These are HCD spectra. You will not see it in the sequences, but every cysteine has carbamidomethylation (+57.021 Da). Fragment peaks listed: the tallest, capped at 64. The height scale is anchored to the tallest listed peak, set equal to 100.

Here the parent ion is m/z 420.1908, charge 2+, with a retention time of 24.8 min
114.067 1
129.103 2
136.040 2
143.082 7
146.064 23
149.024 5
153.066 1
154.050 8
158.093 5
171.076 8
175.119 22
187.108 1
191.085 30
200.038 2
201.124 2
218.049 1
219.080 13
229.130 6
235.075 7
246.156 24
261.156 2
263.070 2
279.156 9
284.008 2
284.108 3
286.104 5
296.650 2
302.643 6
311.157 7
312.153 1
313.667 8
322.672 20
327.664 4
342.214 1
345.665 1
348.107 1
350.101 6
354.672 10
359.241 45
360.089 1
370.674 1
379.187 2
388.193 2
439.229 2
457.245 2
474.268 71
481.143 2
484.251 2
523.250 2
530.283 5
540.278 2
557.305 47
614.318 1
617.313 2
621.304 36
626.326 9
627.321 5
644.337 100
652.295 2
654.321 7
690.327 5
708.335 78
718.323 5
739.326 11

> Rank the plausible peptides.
{"MSM[Oxidation]DIAR": 0.99}

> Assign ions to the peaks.
175.119 (y1) | 246.156 (y2) | 359.241 (y3) | 474.268 (y4) | 621.304 (y5) | 311.157 (y5++) | 708.335 (y6) | 354.672 (y6++) | 219.080 (b2) | 481.143 (b4) | 158.093 (y1-NH3) | 229.130 (y2-NH3) | 342.214 (y3-NH3) | 457.245 (y4-NH3) | 557.305 (y5-CH4SO) | 279.156 (y5-CH4SO++) | 302.643 (y5-NH3++) | 644.337 (y6-CH4SO) | 690.327 (y6-H2O) | 322.672 (y6-CH4SO++) | 345.665 (y6-H2O++) | 348.107 (b3-H2O) | 191.085 (a2) | 388.193 (prec-CH4SO++) | 235.075 (int(SM[Oxidation])) | 263.070 (int(M[Oxidation]D)) | 350.101 (int(SM[Oxidation]D))